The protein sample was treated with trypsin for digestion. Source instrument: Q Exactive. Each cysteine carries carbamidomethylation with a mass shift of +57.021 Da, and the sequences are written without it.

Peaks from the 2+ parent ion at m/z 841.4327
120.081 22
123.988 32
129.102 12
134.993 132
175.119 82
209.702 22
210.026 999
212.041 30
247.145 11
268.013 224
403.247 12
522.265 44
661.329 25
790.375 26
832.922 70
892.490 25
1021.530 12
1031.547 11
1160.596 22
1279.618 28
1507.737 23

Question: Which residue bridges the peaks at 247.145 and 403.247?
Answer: The residue matching the gap of 156.102 is arginine (R), residue mass 156.101.

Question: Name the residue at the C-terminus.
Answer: R = arginine.

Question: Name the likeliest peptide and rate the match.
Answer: VFREEELKEAFER
Conf.: confident, 99%

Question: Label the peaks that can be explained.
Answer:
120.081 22 imm(F)
123.988 32 unknown
129.102 12 unknown
134.993 132 unknown
175.119 82 y1
209.702 22 unknown
210.026 999 unknown
212.041 30 unknown
247.145 11 b2
268.013 224 unknown
403.247 12 b3
522.265 44 y4
661.329 25 b5
790.375 26 b6
832.922 70 p-NH3^2+
892.490 25 y7
1021.530 12 y8
1031.547 11 b8
1160.596 22 b9
1279.618 28 y10
1507.737 23 b12

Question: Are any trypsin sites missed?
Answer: After R3 and K8; 2 in total.

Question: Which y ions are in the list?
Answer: y1, y4, y7, y8 and y10.

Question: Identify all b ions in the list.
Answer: b2, b3, b5, b6, b8, b9 and b12.

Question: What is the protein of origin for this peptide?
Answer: pyruvate carboxylase (BN1205_032410, V4YQK1), residues 380 to 392.